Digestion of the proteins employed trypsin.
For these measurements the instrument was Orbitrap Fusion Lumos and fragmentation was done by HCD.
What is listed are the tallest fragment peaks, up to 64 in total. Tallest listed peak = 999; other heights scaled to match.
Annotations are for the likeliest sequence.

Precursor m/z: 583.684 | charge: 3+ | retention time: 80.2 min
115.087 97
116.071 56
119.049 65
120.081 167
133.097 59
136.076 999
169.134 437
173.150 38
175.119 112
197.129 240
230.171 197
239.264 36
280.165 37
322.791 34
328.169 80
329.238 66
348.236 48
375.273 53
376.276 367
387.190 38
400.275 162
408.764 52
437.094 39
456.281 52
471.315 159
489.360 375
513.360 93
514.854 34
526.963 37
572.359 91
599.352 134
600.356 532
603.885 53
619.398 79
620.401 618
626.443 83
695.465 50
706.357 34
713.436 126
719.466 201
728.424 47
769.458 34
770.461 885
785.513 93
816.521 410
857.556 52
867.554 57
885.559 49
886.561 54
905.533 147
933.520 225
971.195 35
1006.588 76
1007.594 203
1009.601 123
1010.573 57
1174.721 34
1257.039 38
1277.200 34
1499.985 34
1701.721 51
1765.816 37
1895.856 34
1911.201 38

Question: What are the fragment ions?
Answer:
* 376.276 = y1 +K[TMT6plex]
* 489.360 = y2 +I
* 620.401 = y3 +M
* 719.466 = y4 +V
* 816.521 = y5 +P
* 408.764 = y5++
* 329.238 = b1 +[TMT6plex]-V
* 400.275 = b2 +A
* 471.315 = b3 +A
* 600.356 = b4 +E
* 713.436 = b5 +I
* 770.461 = b6 +G
* 933.520 = b7 +Y
* 572.359 = a4
* 905.533 = a7
* 169.134 = int PV-CO
* 197.129 = int PV
* 328.169 = int PVM
* 136.076 = Y immonium
* 230.171 = whole tag

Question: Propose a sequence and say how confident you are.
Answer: [TMT6plex]-VAAEIGYPVMIK[TMT6plex]
Reliability: very strong

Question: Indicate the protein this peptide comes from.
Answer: Biotin carboxylase (accC, Q54755), residues 148 to 159.